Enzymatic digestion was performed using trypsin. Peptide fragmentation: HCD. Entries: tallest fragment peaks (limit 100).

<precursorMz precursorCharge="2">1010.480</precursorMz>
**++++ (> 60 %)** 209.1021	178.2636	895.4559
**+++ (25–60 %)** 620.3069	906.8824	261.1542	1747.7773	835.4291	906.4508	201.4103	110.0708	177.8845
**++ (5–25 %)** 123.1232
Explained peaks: 261.15 (y2), 620.31 (y5), 209.10 (b2), 110.07 (imm. H)
First choice: HAPM[+15.9949]ISDEIYNIVMENK
Conf.: 0.60
Measured neutral mass: 2018.945 Da